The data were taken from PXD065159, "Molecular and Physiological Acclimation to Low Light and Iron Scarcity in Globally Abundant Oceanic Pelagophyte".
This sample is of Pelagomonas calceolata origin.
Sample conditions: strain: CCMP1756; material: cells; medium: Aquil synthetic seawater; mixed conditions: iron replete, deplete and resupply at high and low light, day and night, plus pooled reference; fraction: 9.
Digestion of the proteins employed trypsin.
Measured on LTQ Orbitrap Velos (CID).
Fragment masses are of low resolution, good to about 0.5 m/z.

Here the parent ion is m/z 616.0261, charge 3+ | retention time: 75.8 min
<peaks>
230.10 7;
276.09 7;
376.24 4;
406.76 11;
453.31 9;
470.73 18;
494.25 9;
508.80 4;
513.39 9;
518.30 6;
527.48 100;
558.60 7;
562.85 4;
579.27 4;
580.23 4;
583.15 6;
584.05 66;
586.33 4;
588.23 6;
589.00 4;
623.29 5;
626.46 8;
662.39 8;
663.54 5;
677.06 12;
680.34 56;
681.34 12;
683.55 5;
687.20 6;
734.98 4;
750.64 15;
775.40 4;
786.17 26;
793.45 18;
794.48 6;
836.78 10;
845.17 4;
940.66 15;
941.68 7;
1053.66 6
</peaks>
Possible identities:
#1 [TMT6plex]-LAVLGEQLLGEFATR [confident]
Formula: C81[13C]4H141N20[15N]O24; Theoretical neutral mass: 1845.0563 Da; Mass error: +0.1 ppm; Matched intensity: 83%; Measured neutral mass: 1845.056 Da; Residues the ladder does not order: L1-V3
Marked peaks:
276.09	y2
406.76	b6(2+)
470.73	b7(2+)
494.25	y4
508.80	y9-H2O(2+)
513.39	b3
527.48	b8(2+)
584.05	b9(2+)
623.29	y5
626.46	b4
662.39	y6-H2O
677.06	b11(2+)
680.34	y6
681.34	y6 isotope
683.55	b5
750.64	b12(2+)
775.40	y7-H2O
786.17	b13(2+)
793.45	y7
836.78	b14(2+)
940.66	b7
941.68	b7 isotope
1053.66	b8